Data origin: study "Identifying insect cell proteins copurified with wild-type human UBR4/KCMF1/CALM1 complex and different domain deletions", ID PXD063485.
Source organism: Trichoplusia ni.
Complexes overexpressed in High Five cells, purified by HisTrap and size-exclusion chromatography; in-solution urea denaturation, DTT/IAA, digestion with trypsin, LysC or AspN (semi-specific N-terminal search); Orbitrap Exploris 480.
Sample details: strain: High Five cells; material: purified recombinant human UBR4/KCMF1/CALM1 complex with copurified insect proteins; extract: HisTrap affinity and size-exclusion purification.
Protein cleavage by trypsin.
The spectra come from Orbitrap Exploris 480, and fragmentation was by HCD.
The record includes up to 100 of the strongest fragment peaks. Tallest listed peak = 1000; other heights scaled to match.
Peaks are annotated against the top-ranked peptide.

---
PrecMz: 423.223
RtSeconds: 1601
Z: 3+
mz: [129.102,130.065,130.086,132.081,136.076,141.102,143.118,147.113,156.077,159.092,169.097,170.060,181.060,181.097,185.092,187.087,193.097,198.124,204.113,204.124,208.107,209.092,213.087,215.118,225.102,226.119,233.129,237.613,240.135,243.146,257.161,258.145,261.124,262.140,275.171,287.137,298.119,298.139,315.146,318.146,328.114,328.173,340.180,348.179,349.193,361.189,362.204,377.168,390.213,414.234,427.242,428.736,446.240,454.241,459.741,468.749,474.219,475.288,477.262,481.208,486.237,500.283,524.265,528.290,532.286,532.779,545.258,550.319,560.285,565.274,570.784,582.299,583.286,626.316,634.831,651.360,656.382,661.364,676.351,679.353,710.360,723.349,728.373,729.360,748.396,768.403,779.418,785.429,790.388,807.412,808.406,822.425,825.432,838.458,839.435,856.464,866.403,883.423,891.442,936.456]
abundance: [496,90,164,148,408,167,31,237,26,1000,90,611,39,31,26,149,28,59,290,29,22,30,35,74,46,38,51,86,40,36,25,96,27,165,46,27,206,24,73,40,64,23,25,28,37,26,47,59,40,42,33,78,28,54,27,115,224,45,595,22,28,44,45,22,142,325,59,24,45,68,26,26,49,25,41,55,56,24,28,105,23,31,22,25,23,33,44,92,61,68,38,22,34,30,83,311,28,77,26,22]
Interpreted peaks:
y1-H2O 129.102
y1-NH3 130.086
internal-PA-CO 141.102
y1 147.113
W immonium 159.092
internal-PA 169.097
internal-QP-CO 198.124
internal-QP 226.119
y2-H2O 257.161
y2-NH3 258.145
y2 275.171
b2-NH3 298.119
internal-PAE 298.139
b2 315.146
y7++ 428.736
internal-PAER 454.241
y8-NH3++ 468.749
y8++ 477.262
y4 500.283
y9-H2O++ 532.286
y9-NH3++ 532.779
y5 656.382
internal-PAERPQ 679.353
y6-NH3 768.403
y6 785.429
y7-H2O 838.458
y7-NH3 839.435
y7 856.464
Leading candidate: WQPAERPQQK - 0.99
Formula: C56H86N18O16
Calculated monoisotopic mass: 1266.6469 Da
Matched intensity: 52%
Bond coverage: 7 of 9
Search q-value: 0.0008
Stretches of unproven order: W1-Q2, P7-Q8